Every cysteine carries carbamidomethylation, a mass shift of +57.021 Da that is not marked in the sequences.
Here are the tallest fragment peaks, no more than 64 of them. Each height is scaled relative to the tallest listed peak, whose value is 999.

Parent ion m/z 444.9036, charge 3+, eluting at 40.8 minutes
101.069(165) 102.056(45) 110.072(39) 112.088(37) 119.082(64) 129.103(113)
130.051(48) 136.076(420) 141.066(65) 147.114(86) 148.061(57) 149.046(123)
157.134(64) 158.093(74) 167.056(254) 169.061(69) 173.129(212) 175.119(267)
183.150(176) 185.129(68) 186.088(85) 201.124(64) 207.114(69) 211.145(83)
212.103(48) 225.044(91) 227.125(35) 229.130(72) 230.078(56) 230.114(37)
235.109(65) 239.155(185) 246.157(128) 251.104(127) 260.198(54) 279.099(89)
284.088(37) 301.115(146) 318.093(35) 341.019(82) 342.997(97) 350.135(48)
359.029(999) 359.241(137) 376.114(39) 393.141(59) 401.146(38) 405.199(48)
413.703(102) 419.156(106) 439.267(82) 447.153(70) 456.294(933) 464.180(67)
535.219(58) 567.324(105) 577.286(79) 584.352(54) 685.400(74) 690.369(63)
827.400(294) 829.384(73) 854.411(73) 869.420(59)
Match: ANDYALTQPIAR
Certainty: near certain, 99%
Molecular formula: C58H93N17O19 | Calculated monoisotopic mass: 1331.6834 Da | Bond coverage: 10 of 11 | Measured neutral mass: 1331.689 Da
Interpreted peaks:
112.09,R-NH3 immonium
136.08,Y immonium
158.09,a2
169.06,b2-NH3
175.12,y1
186.09,b2
229.13,y2-NH3
246.16,y2
284.09,b3-NH3
301.12,b3
350.14,internal-DYA
359.24,y3
393.14,internal-NDY
439.27,y4-NH3
447.15,b4-NH3
456.29,y4
464.18,b4
535.22,b5
567.32,y5-NH3
584.35,y5
685.40,y6

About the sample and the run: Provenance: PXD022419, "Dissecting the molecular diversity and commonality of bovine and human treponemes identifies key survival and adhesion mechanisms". Sample details: material: cell pellet. Enzymatic digestion was performed using trypsin. Acquisition instrument: Q Exactive.